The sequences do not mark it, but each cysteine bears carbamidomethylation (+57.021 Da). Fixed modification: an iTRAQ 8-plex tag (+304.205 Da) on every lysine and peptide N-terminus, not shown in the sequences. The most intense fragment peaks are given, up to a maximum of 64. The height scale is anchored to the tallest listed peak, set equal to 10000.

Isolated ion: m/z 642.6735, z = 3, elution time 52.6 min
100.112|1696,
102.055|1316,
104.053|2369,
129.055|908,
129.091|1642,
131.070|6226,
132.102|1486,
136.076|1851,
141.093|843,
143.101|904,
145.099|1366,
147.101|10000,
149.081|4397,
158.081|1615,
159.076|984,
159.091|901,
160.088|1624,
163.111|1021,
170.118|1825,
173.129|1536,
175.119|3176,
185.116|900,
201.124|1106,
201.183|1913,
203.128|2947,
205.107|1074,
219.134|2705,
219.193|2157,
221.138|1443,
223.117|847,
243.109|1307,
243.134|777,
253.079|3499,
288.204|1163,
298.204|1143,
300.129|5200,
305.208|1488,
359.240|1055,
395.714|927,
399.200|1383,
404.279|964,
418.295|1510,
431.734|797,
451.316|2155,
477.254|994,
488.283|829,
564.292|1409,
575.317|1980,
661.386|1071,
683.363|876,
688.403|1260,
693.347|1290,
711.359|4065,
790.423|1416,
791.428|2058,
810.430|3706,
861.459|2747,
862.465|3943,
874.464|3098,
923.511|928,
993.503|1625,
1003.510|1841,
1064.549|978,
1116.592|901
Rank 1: GDSFVLEGELSEAIR (very strong, 99%)
Modified residues: only the fixed ones
Precursor error: -3.2 ppm
Backbone bonds with an ion: 12 of 14
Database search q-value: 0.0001
Organism: Penaeus vannamei
Neutral mass: 1924.999 Da
Residues the ladder does not order: G1-D2, G8-E9
Explained peaks:
100.112|1696 <unassigned>,
102.055|1316 <immonium E>,
104.053|2369 <unassigned>,
129.055|908 <unassigned>,
129.091|1642 <unassigned>,
131.070|6226 <unassigned>,
132.102|1486 <unassigned>,
136.076|1851 <unassigned>,
141.093|843 <unassigned>,
143.101|904 <unassigned>,
145.099|1366 <unassigned>,
147.101|10000 <unassigned>,
149.081|4397 <unassigned>,
158.081|1615 <unassigned>,
159.076|984 <unassigned>,
159.091|901 <unassigned>,
160.088|1624 <unassigned>,
163.111|1021 <unassigned>,
170.118|1825 <unassigned>,
173.129|1536 <unassigned>,
175.119|3176 <y1>,
185.116|900 <unassigned>,
201.124|1106 <unassigned>,
201.183|1913 <unassigned>,
203.128|2947 <unassigned>,
205.107|1074 <unassigned>,
219.134|2705 <unassigned>,
219.193|2157 <unassigned>,
221.138|1443 <unassigned>,
223.117|847 <unassigned>,
243.109|1307 <unassigned>,
243.134|777 <unassigned>,
253.079|3499 <unassigned>,
288.204|1163 <y2>,
298.204|1143 <unassigned>,
300.129|5200 <unassigned>,
305.208|1488 <unassigned>,
359.240|1055 <y3>,
395.714|927 <unassigned>,
399.200|1383 <unassigned>,
404.279|964 <unassigned>,
418.295|1510 <unassigned>,
431.734|797 <unassigned>,
451.316|2155 <unassigned>,
477.254|994 <b2>,
488.283|829 <y4>,
564.292|1409 <b3>,
575.317|1980 <y5>,
661.386|1071 <unassigned>,
683.363|876 <a4>,
688.403|1260 <y6>,
693.347|1290 <b4-H2O>,
711.359|4065 <b4>,
790.423|1416 <unassigned>,
791.428|2058 <unassigned>,
810.430|3706 <b5>,
861.459|2747 <unassigned>,
862.465|3943 <unassigned>,
874.464|3098 <y8>,
923.511|928 <b6>,
993.503|1625 <unassigned>,
1003.510|1841 <y9>,
1064.549|978 <unassigned>,
1116.592|901 <y10>

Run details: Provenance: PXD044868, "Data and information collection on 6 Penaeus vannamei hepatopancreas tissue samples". In terms of species, the sample is from Penaeus vannamei. Sample details: material: hepatopancreas; treatment: white spot syndrome virus infection; time: 12 h post infection. Protease for the digest: trypsin. Measurements were performed with Q Exactive HF as the instrument.